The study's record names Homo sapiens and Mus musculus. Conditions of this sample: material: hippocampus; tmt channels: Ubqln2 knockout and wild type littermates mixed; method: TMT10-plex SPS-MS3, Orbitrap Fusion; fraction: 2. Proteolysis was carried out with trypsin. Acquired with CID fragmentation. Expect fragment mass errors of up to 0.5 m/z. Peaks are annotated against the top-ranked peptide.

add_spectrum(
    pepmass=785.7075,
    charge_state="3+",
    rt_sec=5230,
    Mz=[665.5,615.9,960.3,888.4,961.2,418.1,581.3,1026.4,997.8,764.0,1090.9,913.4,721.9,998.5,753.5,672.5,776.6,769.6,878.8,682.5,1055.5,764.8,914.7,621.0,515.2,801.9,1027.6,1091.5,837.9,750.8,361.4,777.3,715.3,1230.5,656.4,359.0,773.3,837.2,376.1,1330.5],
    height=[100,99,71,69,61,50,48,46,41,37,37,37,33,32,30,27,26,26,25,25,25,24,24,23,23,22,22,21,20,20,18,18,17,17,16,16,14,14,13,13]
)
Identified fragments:
361.4 → y2+ +WR
418.1 → y3+ +G
581.3 → y4+ +Y
682.5 → y5+ +T
753.5 → y6+ +A
913.4 → y7+ +C(+57.02)
1026.4 → y8+ +L
777.3 → y14++
359.0 → b1+ +(+229.16)-E
715.3 → b4+ +PC(+57.02)V
1230.5 → b10+
615.9 → b10++
665.5 → b11++ +V
721.9 → b12++ +L
801.9 → b13++ +C(+57.02)
837.9 → b14++ +A
888.4 → b15++ +T
997.8 → b17++ +YG
1090.9 → b18++ +W
656.4 → b11-H2O++
878.8 → b15-H2O++
1027.6 → y8+ iso1
Best candidate: (+229.16)-EPC(+57.02)VSQGDGAVLC(+57.02)ATYGWR, 99%
Formula: C98[13C]4H156N27[15N]O32S2 | Precursor mass error: +0.9 ppm | Matched intensity: 62% | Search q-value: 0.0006 | Protein: Thrombospondin type-1 domain-containing protein 7A (Thsd7a, Q69ZU6) | Taxon: Mus musculus | Stretches of unproven order: P2-V4, Q6-A10